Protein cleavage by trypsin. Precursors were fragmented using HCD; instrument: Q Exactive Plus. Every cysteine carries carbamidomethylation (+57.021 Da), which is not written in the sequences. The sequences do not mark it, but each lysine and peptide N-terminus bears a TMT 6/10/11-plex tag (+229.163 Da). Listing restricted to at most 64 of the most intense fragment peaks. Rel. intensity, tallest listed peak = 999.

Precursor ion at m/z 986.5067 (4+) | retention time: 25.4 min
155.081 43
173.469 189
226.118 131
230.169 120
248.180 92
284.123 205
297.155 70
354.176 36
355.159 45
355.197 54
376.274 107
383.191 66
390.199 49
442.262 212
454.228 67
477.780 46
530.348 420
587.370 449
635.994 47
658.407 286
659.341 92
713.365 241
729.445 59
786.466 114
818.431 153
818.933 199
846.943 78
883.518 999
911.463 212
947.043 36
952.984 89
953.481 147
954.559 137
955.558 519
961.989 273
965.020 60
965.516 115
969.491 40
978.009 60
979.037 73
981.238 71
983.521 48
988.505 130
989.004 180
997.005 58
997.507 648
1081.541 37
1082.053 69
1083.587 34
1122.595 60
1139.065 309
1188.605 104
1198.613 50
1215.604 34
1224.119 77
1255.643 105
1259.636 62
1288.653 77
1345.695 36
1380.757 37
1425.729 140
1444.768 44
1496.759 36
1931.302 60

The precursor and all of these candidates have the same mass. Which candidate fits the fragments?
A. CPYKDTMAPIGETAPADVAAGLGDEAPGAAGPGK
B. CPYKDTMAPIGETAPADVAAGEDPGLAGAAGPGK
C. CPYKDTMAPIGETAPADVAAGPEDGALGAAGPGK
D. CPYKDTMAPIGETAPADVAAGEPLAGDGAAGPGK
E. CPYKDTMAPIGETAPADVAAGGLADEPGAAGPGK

A

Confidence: very strong
What each peak is: y1 = 376.274, y3 = 530.348, y4 = 587.370, y5 = 658.407, y6 = 729.445, y7 = 786.466, y8 = 883.518, y8(2+) = 442.262, y9 = 954.559, y9(2+) = 477.780, y10 = 1083.587, y11 = 1198.613, y12 = 1255.643, b1 = 390.199, b5 = 1122.595, b8 = 1425.729, b8(2+) = 713.365, b10(2+) = 818.431, b11(2+) = 846.943, b12(2+) = 911.463, b13(2+) = 961.989, b14(2+) = 997.507, b16(2+) = 1081.541, b17(2+) = 1139.065, b18(2+) = 1188.605, b19(2+) = 1224.119, b20(2+) = 1259.636, b13-H2O(2+) = 952.984, b13-NH3(2+) = 953.481, b14-H2O(2+) = 988.505, b19-NH3(2+) = 1215.604, int PG = 155.081, int APG = 226.118, int PAD = 284.123, int APGA = 297.155, int PGAAG = 354.176, int APAD = 355.159, int PADV = 383.191, int PADVA = 454.228, whole tag = 230.169, b10(2+) 13C = 818.933, b14-H2O(2+) 13C = 989.004